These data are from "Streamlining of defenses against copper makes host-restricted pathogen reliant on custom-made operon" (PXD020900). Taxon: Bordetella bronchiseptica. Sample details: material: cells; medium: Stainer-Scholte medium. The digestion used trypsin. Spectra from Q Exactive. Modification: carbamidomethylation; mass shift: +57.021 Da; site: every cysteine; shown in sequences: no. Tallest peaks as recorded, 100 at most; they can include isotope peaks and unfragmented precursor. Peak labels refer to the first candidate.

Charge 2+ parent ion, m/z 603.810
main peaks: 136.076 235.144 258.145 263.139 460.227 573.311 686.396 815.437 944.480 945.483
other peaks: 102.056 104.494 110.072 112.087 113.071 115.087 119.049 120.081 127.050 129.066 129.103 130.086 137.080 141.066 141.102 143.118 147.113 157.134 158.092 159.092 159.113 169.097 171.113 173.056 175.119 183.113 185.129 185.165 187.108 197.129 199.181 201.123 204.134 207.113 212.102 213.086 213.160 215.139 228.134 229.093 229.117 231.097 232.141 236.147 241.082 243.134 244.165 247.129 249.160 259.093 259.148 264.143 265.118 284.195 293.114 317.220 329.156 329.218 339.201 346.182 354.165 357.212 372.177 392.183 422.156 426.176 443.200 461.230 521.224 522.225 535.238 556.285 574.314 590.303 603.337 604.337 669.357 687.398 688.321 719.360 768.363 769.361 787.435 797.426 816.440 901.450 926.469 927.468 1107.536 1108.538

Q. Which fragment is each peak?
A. imm. Y at 136.076 | a2 at 235.144 | y8 at 944.480 | y5 at 573.311 | y7 at 815.437 | y6 at 686.396 | b2 at 263.139 | y4 at 460.227 | y8 iso1 at 945.483 | y1 at 175.119 | internal-YE at 293.114 | y7 iso1 at 816.440 | internal-YE-28 at 265.118 | internal-EE at 259.093 | y5 iso1 at 574.314 | internal-YEE at 422.156 | y6 iso1 at 687.398 | b3 at 392.183 | imm. Y iso1 at 137.080 | internal-EI-28 at 215.139 | y9 at 1107.536 | y3 at 346.182 | y4-17 at 443.200 | y8-18 at 926.469 | a2 iso1 at 236.147 | y8-18 iso1 at 927.468 | internal-EI at 243.134 | imm. E at 102.056 | internal-EE-28 at 231.097 | b4 at 521.224 | y4 iso1 at 461.230 | internal-EEI at 372.177 | y9 iso1 at 1108.538 | y1-17 at 158.092 | y3-17 at 329.156 | y5-17 at 556.285 | y2 at 232.141 | internal-IN at 228.134 | internal-EE-18 at 241.082 | imm. R-17 at 112.087 | internal-EEI-18 at 354.165 | y7-18 at 797.426 | internal-YEEI at 535.238 | b2 iso1 at 264.143 | b4 iso1 at 522.225 | internal-NN at 229.093

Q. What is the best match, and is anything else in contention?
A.
#1 VYEEIINNGR | 0.99

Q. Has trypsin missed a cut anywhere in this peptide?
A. No missed sites.

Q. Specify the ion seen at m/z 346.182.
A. Peak at m/z 346.182, assigned y3: the last 3 residues (NGR), charge 1+.

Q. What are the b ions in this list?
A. b2, b3 and b4.

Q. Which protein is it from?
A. PF03928 domain protein (L490_3501, A0ABR4RJE2), residues 74 to 83.